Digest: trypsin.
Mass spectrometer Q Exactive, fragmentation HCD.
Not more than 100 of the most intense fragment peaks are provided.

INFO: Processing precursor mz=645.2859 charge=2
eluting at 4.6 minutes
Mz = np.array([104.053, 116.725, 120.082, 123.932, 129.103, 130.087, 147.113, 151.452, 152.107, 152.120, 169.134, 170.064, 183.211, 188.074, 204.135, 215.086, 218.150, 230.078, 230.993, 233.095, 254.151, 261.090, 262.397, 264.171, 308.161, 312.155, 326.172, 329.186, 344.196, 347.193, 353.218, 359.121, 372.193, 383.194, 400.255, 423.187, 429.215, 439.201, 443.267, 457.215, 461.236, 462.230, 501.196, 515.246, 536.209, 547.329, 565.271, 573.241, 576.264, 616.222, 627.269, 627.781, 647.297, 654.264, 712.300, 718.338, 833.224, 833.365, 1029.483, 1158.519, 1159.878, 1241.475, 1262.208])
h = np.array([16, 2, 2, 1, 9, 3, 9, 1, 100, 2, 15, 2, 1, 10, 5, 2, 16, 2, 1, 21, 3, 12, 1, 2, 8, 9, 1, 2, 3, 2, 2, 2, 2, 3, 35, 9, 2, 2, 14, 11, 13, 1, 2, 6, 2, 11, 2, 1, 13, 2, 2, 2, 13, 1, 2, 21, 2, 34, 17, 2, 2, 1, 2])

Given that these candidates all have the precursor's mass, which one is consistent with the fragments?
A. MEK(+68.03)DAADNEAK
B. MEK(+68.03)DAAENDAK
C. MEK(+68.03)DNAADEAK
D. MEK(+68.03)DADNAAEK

Answer: A

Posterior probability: 0.99
Fragment annotation:
- 104.053: imm M
- 129.103: y1-H2O
- 130.087: y1-NH3
- 147.113: y1
- 218.150: y2
- 230.078: internal DN
- 233.095: a2
- 261.090: b2
- 308.161: internal EK(+68.03)-H2O
- 312.155: internal K(+68.03)D
- 326.172: internal EK(+68.03)
- 329.186: y3-H2O
- 347.193: y3
- 359.121: internal DNE
- 383.194: internal K(+68.03)DA
- 429.215: a3
- 439.201: b3-H2O
- 457.215: b3
- 461.236: y4
- 515.246: y9++
- 576.264: y5
- 647.297: y6
- 718.338: y7
- 833.365: y8
- 1029.483: y9
- 1158.519: y10